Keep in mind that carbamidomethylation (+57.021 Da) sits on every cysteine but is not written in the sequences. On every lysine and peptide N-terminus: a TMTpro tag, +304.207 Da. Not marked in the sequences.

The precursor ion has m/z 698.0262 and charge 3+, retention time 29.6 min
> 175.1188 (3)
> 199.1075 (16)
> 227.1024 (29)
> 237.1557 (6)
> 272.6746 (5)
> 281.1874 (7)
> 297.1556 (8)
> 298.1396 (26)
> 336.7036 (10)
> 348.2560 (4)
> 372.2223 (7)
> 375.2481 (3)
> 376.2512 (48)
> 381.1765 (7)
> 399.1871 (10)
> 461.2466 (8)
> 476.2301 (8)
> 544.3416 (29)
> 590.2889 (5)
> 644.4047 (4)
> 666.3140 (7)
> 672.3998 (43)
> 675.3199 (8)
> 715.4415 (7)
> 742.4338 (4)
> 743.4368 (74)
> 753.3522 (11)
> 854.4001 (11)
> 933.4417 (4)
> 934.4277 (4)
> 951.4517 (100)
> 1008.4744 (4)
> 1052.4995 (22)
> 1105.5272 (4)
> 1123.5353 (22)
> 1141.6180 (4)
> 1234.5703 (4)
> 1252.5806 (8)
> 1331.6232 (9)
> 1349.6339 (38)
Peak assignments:
y1	175.12
y4	461.25
y5	590.29
y6	753.35
y7	854.40
y8	951.45
y8++	476.23
y9	1052.50
y10	1123.54
y11	1252.58
y12	1349.63
y12++	675.32
b1	376.25
b3	544.34
b4	672.40
b5	743.44
b9	1141.62
y8-H2O	933.44
y8-NH3	934.43
y10-H2O	1105.53
y11-H2O	1234.57
y12-H2O	1331.62
y12-H2O++	666.31
a1	348.26
a4	644.40
a5	715.44
int TP	199.11
int PE	227.10
int PAQ	297.16
int APE	298.14
int PEAT	399.19
ID: APAQAPEATPTYETGQR
Reliability: 99%
Chemical formula: C84[13C]7H143N23[15N]2O31 | Calculated mass: 2091.0557 Da | Share of listed intensity explained: 91% | Bond coverage: 13 of 16 | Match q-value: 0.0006 | Measured neutral mass: 2091.057 Da | Order not fixed by the main ion series: P2-A3, T14-Q16

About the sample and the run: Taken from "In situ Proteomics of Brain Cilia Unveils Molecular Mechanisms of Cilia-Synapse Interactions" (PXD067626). Derived from Mus musculus. The sample: extract: streptavidin-enriched biotinylated proteins; fraction: fraction 3. Proteins were cut into peptides with trypsin. The spectra were recorded with HCD fragmentation.